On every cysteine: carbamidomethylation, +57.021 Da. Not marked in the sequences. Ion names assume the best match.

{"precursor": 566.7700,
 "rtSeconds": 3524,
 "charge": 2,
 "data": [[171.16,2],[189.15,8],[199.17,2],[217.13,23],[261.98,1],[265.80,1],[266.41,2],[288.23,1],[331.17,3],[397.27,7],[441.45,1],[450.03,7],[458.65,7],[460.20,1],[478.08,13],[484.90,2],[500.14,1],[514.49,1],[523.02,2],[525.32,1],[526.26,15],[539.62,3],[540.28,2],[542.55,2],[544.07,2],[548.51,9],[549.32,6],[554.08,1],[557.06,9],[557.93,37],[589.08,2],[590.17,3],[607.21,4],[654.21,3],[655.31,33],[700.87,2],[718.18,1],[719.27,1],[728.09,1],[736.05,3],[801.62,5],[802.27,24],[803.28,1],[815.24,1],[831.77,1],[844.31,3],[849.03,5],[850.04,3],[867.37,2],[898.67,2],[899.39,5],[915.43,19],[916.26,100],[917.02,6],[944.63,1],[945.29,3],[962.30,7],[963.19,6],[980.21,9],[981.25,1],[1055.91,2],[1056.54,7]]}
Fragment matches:
m/z 266.41: y(2) +LK[Label:13C(6)]
m/z 397.27: y(3) +M
m/z 526.26: y(4) +E
m/z 655.31: y(5) +E
m/z 802.27: y(6) +F
m/z 916.26: y(7) +N
m/z 458.65: y(7)++
m/z 217.13: b(2) +SE
m/z 331.17: b(3) +N
m/z 478.08: b(4) +F
m/z 607.21: b(5) +E
m/z 736.05: b(6) +E
m/z 980.21: b(8) +ML
m/z 899.39: y(7)-NH3
m/z 199.17: b(2)-H2O
m/z 589.08: b(5)-H2O
m/z 590.17: b(5)-NH3
m/z 962.30: b(8)-H2O
m/z 189.15: a(2)
m/z 557.93: precursor-H2O++
m/z 803.28: y(6) isotope
m/z 981.25: b(8) isotope
First choice: SENFEEMLK[Label:13C(6)] (firm)
Molecular formula: C42[13C]6H75N11O18S | Calculated mass: 1131.5214 Da | Mass error: +3.6 ppm | Explained intensity: 70% | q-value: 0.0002 | From protein: Cellular retinoic acid-binding protein 2 (Crabp2, P22935) | Residues: 13-21 | Organism: Mus musculus | Order not fixed by the main ion series: S1-E2

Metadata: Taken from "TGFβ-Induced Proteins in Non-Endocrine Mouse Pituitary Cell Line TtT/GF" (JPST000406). The sample derives from Mus musculus. Experimental condition: strain: TtT/GF; material: cultured cells; silac mix: vehicle (light) and TGFβ (heavy); fraction: fraction 2. The proteins underwent trypsin digestion. Instrument used: LTQ Orbitrap. Low-resolution MS/MS; allow 0.5 m/z on fragment masses.